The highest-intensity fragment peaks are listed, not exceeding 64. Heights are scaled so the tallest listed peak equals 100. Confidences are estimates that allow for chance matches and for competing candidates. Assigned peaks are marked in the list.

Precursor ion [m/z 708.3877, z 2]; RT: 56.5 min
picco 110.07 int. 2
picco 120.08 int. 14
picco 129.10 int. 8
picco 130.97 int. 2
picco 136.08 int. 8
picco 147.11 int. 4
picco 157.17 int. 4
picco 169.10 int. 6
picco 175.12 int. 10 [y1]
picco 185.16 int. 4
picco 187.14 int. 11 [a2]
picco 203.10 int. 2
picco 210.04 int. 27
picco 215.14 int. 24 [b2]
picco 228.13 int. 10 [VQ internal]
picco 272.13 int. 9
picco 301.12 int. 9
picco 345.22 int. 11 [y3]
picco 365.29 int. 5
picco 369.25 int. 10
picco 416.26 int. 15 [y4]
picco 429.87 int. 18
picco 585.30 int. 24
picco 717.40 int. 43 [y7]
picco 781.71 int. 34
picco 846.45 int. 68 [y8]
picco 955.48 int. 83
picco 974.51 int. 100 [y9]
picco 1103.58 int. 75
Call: TLVQQEMVAALGR (0.99)
Chemical formula: C60H106N18O19S
Monoisotopic mass: 1414.7602 Da
Precursor mass error: +0.4 ppm
Bonds covered: 7 of 12
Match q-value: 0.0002
Species: Chlamydomonas reinhardtii
Order taken from the database: T1-L2, V3-Q4, M7-A9, L11-G12

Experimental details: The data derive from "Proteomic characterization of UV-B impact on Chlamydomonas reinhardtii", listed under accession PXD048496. The material is from Chlamydomonas reinhardtii. Experimental condition: material: cells, membrane-enriched pellet; treatment: UV-B; time: 16 h; medium: High Salt Medium. For digestion, trypsin was used. Note that the instrument was Q Exactive HF.